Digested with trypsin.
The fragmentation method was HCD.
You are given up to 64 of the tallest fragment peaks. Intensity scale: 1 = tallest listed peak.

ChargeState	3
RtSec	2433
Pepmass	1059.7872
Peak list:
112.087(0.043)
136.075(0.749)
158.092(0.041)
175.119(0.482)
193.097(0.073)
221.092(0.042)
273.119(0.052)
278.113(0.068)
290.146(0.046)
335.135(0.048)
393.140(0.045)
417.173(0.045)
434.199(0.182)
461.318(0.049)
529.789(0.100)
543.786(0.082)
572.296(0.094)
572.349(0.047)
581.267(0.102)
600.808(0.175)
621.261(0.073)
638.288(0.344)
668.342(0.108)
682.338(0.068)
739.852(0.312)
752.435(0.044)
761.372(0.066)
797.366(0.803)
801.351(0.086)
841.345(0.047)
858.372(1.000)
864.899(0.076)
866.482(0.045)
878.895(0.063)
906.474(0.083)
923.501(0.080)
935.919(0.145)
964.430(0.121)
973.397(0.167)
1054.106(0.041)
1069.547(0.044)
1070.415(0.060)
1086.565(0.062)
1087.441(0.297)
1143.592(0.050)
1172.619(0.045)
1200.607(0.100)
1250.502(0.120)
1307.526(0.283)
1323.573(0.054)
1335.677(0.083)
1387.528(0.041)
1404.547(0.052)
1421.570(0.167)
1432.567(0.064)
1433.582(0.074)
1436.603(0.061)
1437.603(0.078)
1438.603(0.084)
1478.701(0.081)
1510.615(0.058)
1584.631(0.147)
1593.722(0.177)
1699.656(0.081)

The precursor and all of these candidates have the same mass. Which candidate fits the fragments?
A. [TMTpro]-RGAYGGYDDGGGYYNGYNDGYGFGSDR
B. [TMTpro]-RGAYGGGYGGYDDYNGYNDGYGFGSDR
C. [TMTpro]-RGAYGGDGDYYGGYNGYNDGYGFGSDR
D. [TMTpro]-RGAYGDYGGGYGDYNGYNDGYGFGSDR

Candidate B, [TMTpro]-RGAYGGGYGGYDDYNGYNDGYGFGSDR. Matched b and y ions stand at 21 for A, 32 for B, 22 for C and 23 for D.

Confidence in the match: confident, 99%
What each peak is:
- y1, 175.119
- y2, 290.146
- y4, 434.199
- y5, 581.267
- y6, 638.288
- y7, 801.351
- y8, 858.372
- y9, 973.397
- y10, 1087.441
- y11, 1250.502
- y12, 1307.526
- y13, 1421.570
- y14, 1584.631
- y15, 1699.656
- b1, 461.318
- b4, 752.435
- b6, 866.482
- b7, 923.501
- b8, 1086.565
- b8(2+), 543.786
- b9, 1143.592
- b9(2+), 572.296
- b10, 1200.607
- b10(2+), 600.808
- b11(2+), 682.338
- b12, 1478.701
- b12(2+), 739.852
- b13, 1593.722
- b13(2+), 797.366
- b14(2+), 878.895
- b15(2+), 935.919
- b16(2+), 964.430
- y1-NH3, 158.092
- y2-NH3, 273.119
- y4-NH3, 417.173
- y6-NH3, 621.261
- y8-NH3, 841.345
- y10-NH3, 1070.415
- y13-NH3, 1404.547
- b3-NH3, 572.349
- b7-NH3, 906.474
- b8-NH3, 1069.547
- a10, 1172.619
- precursor-NH3(3+), 1054.106
- internal YG-CO, 193.097
- internal YG, 221.092
- internal YN, 278.113
- internal YNG, 335.135
- internal DYN, 393.140
- Imm-R-NH3, 112.087
- Imm-Y, 136.075